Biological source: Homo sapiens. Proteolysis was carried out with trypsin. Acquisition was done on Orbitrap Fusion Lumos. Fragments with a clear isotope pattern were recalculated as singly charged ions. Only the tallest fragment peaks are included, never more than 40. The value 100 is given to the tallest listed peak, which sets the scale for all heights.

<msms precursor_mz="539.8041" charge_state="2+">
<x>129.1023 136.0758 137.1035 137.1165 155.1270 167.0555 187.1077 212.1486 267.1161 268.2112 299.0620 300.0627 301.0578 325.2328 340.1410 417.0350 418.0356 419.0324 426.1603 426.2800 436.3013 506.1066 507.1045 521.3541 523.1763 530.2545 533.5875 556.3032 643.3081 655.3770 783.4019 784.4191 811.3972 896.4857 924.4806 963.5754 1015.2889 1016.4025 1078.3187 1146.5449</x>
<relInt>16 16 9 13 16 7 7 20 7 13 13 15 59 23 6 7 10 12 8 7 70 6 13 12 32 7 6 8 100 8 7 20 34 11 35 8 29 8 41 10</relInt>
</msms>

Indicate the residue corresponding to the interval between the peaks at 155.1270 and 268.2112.
With a residue mass of 113.0841, leucine or isoleucine (L/I) matches the gap of 113.0842.

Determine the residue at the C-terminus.
It is lysine (K).

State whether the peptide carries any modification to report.
Yes (a heavy SILAC label on R4 and a heavy SILAC label on K9).

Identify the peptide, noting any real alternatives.
DVFR[Label:13C(6)15N(4)]DPALK[Label:13C(6)15N(2)]
Confidence: very strong, 98%

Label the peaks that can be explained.
137.1165 (y1-H2O), 155.1270 (y1), 187.1077 (a2), 268.2112 (y2), 436.3013 (y4), 643.3081 (b5), 783.4019 (a7), 811.3972 (b7), 896.4857 (a8), 924.4806 (b8), 963.5754 (y8)

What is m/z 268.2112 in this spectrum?
The ion observed at m/z 268.2112 is y2. It represents the last 2 residues (LK), charge 1+.